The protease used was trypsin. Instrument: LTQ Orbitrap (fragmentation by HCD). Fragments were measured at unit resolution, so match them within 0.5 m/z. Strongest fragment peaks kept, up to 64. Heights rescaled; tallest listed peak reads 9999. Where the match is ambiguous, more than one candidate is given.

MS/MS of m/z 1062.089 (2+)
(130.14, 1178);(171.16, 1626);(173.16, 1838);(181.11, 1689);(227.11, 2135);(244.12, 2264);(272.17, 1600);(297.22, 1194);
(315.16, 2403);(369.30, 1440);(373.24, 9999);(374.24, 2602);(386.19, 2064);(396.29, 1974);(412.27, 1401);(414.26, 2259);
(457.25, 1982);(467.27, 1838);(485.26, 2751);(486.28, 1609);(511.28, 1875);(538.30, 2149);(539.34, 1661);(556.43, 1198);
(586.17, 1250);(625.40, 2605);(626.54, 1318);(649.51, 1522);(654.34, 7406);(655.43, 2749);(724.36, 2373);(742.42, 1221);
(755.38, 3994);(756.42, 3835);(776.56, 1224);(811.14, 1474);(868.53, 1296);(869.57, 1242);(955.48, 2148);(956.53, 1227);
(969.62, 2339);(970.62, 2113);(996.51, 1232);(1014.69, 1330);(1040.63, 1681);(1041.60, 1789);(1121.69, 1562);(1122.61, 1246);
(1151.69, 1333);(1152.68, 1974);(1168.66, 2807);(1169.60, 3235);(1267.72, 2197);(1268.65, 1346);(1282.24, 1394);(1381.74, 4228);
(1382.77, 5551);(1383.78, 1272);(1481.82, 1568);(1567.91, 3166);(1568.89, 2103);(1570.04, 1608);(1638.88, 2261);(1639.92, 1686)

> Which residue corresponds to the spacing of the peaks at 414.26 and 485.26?
The step is 71.00; alanine (A) has residue mass 71.04 and matches it.

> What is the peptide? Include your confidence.
1. TAAVAAASVNVQATITPALPEK [95%]
2. TAAAVAASVNVQATITPALPEK [5%]
Two adjacent residues could be the other way round.

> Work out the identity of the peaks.
173.16 b2+, 227.11 b3-NH3+, 244.12 b3+, 315.16 a4+, 373.24 y3+, 374.24 y3+ isotope, 386.19 a5+, 396.29 b5-H2O+, 414.26 b5+, 457.25 a6+, 467.27 b6-H2O+, 485.26 b6+, 486.28 y4+, 538.30 b7-H2O+, 556.43 b7+, 625.40 b8-H2O+ or y12-H2O++, 654.34 y6+, 655.43 y6+ isotope, 724.36 b9-H2O+, 742.42 b9+, 755.38 y7+, 811.14 y16-H2O++, 868.53 y8+, 955.48 b11+, 956.53 b11+ isotope, 969.62 y9+, 1040.63 y10+, 1168.66 y11+, 1267.72 y12+, 1268.65 y12+ isotope, 1381.74 y13+, 1567.91 y15+, 1568.89 y15+ isotope, 1638.88 y16+, 1639.92 y16+ isotope

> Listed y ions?
y3, y4, y6, y7, y8, y9, y10, y11, y12, y13, y15 and y16.

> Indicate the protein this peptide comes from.
Vitellogenin 6 precursor (vtg6, A0A8M1NG90), residues 817 to 838 (not unique: other genes encoding it, 4).